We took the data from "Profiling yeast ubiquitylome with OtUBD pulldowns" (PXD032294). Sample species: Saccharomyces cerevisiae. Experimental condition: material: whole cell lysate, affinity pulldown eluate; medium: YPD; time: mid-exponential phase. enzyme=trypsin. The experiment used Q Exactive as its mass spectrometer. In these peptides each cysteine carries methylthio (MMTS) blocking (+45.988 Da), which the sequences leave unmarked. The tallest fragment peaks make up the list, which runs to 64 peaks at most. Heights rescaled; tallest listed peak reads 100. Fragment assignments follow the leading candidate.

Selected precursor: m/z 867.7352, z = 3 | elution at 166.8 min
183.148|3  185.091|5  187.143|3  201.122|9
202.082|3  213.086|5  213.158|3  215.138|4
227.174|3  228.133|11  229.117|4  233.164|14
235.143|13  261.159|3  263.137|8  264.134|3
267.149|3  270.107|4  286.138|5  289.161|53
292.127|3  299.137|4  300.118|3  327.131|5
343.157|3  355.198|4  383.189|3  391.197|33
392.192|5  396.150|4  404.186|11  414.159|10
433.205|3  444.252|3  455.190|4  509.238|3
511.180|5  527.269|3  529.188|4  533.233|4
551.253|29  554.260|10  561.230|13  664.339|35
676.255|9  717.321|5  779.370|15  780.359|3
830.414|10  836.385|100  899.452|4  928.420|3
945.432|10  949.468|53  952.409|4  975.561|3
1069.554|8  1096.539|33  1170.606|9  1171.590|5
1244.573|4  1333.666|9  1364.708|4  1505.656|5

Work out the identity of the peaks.
y3 at 289.161 | y4 at 404.186 | y5 at 551.253 | y6 at 664.339 | y7 at 779.370 | y8 at 836.385 | y9 at 949.468 | y10 at 1096.539 | y14 2+ at 780.359 | b2 at 263.137 | b3 at 391.197 | b4 at 554.260 | b5 at 717.321 | b6 at 830.414 | b7 at 945.432 | b12 at 1505.656 | a2 at 235.143 | int DP-CO at 185.091 | int LD-CO at 201.122 | int SN at 202.082 | int DP at 213.086 | int VQ at 228.133 | int LD at 229.117 | int FL-CO at 233.164 | int FL at 261.159 | int QY-CO at 264.134 | int LGD at 286.138 | int QY at 292.127 | int YY-CO at 299.137 | int PDS at 300.118 | int YY at 327.131 | int PDSN at 414.159 | int FLGD at 433.205 | int QYY at 455.190 | int PDSNF at 561.230

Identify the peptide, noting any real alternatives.
YVQYYLDPDSNFFLGDLFDGGR, 99%